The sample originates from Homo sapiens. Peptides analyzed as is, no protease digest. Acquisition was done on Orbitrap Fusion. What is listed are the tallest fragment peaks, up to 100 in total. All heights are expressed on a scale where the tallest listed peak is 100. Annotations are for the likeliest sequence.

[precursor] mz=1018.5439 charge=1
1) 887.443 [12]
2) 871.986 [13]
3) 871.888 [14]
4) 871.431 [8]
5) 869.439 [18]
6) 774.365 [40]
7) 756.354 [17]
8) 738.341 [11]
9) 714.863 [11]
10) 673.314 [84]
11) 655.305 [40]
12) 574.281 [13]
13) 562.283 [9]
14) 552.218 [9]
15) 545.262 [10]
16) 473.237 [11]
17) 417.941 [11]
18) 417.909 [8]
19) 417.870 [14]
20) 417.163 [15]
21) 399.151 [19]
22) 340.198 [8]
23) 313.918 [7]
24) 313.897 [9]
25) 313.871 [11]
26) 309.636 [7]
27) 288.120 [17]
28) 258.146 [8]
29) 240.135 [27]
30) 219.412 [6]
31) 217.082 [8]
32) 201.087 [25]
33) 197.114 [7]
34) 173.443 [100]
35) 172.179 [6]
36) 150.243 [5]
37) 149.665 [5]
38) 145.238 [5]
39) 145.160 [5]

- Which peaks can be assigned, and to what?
  201.087 = b2, 288.120 = b3, 417.163 = b4, 545.262 = b5, 673.314 = b6, 774.365 = b7, 887.443 = b8, 399.151 = b4-H2O, 655.305 = b6-H2O, 756.354 = b7-H2O, 869.439 = b8-H2O, 217.082 = int(ES), 240.135 = int(EK-H2O), 258.146 = int(EK), 473.237 = int(SEKQ)

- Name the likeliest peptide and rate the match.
  AESEKQTII (firm)

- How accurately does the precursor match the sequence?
  By calculation the m/z is 1018.5415, which means an error of +2.3 ppm.

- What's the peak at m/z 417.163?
  m/z 417.163 = b4; the first 4 residues (AESE), charge 1+.

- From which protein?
  Pericentrin (PCNT, O95613), residues 778 to 786.